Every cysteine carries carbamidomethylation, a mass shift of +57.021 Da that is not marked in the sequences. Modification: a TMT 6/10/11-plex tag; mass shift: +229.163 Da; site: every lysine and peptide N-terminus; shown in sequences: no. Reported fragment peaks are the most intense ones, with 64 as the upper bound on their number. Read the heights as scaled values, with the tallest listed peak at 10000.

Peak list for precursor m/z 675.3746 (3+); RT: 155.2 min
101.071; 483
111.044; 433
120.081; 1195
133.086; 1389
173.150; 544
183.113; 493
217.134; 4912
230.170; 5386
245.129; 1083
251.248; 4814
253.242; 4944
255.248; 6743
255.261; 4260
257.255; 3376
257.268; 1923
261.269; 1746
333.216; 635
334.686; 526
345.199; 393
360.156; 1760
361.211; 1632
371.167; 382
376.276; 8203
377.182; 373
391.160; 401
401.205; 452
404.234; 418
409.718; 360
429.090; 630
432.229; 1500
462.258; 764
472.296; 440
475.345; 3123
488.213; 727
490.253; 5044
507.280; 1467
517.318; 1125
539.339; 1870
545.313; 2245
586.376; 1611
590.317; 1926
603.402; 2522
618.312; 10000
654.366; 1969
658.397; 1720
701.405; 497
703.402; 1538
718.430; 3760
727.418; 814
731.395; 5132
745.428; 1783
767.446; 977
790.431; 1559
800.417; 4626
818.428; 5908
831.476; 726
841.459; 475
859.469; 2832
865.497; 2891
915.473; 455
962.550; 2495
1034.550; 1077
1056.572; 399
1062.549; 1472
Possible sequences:
1. MEQLSPFPFDQVK (90%)
Elemental formula: C88[13C]8H148N18[15N]2O25S | Theoretical neutral mass: 2023.0854 Da | Precursor error: +8.2 ppm | Share of listed intensity explained: 60% | Bond coverage: 12 of 12 | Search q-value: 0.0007 | Precursor neutral mass: 2023.102 Da
Interpreted peaks:
m/z 376.276: y1
m/z 475.345: y2
m/z 603.402: y3
m/z 718.430: y4
m/z 865.497: y5
m/z 962.550: y6
m/z 361.211: b1
m/z 490.253: b2
m/z 618.312: b3
m/z 731.395: b4
m/z 818.428: b5
m/z 915.473: b6
m/z 1062.549: b7
m/z 586.376: y3-NH3
m/z 701.405: y4-NH3
m/z 800.417: b5-H2O
m/z 333.216: a1
m/z 462.258: a2
m/z 590.317: a3
m/z 703.402: a4
m/z 790.431: a5
m/z 1034.550: a7
m/z 217.134: int. PF-CO
m/z 245.129: int. PF
m/z 360.156: int. PFD
m/z 391.160: int. FDQ
m/z 488.213: int. PFDQ
m/z 101.071: imm. Q
m/z 120.081: imm. F
m/z 230.170: cleaved tag

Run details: This sample is of Cyprinodon variegatus origin. Conditions of this sample: run type: fraction series; material: liver; sex: male; TMT mix: 5 ethinyl estradiol 100 ng/L pools and 5 solvent control (DMSO) pools; time: 7 days exposure. Cleavage enzyme: trypsin. The experiment used LTQ Orbitrap Elite as its mass spectrometer.